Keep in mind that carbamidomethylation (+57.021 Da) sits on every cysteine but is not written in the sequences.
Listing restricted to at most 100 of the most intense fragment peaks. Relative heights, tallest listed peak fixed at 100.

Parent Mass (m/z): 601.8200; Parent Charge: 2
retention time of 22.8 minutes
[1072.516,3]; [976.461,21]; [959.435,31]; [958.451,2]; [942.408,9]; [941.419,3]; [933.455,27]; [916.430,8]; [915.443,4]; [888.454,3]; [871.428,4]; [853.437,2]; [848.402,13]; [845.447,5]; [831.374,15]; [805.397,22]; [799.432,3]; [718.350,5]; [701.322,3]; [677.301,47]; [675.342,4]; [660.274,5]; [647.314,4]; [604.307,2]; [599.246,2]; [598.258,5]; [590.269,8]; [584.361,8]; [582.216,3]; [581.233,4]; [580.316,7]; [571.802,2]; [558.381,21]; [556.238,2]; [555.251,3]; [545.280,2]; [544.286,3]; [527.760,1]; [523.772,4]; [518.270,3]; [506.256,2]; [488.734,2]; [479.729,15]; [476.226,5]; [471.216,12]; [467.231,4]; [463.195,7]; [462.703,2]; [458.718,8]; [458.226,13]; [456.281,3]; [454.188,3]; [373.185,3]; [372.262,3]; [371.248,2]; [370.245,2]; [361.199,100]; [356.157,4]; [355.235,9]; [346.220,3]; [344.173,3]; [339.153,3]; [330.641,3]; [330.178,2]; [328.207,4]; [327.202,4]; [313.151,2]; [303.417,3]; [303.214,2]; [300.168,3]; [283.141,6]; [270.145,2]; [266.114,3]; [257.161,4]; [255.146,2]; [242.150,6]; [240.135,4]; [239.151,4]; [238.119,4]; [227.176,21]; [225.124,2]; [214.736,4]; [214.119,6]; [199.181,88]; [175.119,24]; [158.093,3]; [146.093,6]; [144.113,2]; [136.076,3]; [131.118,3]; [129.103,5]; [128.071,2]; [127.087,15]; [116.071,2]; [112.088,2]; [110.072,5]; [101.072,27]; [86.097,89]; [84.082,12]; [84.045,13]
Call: LIQK[Carbamyl]SNDWR (confidence 0.90)
Modified residues: carbamylation on K4; Calculated monoisotopic mass: 1201.6204 Da; Precursor error: +4.2 ppm; Matched intensity: 62%; Cleavages seen: 8 of 8; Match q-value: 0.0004; Protein match: Putative ABC transporter, auxiliary component, ATP-dependent toluene efflux transporter (NITINOP_1574, A0A0S4KRA5); Location: 166-174
Matched peaks: y1 (175.119), y2 (361.199), y3 (476.226), y4 (590.269), y5 (677.301), y5 2+ (339.153), y6 (848.402), y7 (976.461), y7 2+ (488.734), y8 2+ (545.280), b2 (227.176), b3 (355.235), y1-NH3 (158.093), y2-NH3 (344.173), y5-NH3 (660.274), y5-NH3 2+ (330.641), y6-NH3 (831.374), y7-H2O (958.451), y7-NH3 (959.435), y7-H2O 2+ (479.729), y8-NH3 (1072.516), a2 (199.181), int(IQ) (242.150), int(QK[Carbamyl]) (300.168), int(K[Carbamyl]SN) (373.185), imm. Q-NH3 (84.045), imm. L/I (86.097), imm. Q (101.072), imm. R-NH3 (112.088)

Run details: Sample origin: Candidatus Nitrospira inopinata. The protein sample was treated with trypsin for digestion. MS/MS on Q Exactive HF, fragmentation by HCD.